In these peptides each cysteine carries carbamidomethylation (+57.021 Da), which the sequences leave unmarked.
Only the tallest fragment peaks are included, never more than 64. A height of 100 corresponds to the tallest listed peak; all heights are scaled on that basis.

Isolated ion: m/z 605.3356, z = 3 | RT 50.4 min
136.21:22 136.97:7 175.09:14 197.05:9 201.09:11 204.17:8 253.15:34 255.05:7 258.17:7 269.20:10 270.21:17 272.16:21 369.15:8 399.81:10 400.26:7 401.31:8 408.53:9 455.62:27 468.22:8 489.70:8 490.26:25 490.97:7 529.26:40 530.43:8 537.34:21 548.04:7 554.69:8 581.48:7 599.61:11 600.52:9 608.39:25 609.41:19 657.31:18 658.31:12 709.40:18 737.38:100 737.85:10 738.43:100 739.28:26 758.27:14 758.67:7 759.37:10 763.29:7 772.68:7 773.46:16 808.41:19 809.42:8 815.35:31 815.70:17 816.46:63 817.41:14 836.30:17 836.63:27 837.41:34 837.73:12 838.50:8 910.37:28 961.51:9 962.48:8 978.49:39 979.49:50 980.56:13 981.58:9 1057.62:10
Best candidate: LRPVAAEVYGTKEQPR (confident, 99%)
PTMs: none; Molecular formula: C80H132N24O24; Calculated mass: 1812.9846 Da; Precursor mass error: +0.2 ppm; Matched intensity: 41%; Bond coverage: 12 of 15; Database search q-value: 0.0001; Source protein: Lactotransferrin (Ltf, P08071); Protein positions: 92-107; Precursor neutral mass: 1812.985 Da
Peak labels: 175.09 [y1], 253.15 [b2-NH3], 255.05 [y2-NH3], 269.20 [b5(2+)], 270.21 [b2], 272.16 [y2], 369.15 [b7(2+)], 400.26 [y3], 489.70 [y8(2+)], 529.26 [y4], 530.43 [y4 M+1], 537.34 [b5], 599.61 [precursor-H2O(3+)], 608.39 [b6], 657.31 [y5], 709.40 [a7], 737.38 [b7], 758.27 [y6], 815.35 [y7], 836.63 [b8], 961.51 [y8-NH3], 978.49 [y8]

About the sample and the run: Taxonomy: Mus musculus. For digestion, trypsin was used. Fragment m/z values are accurate only to about 0.5.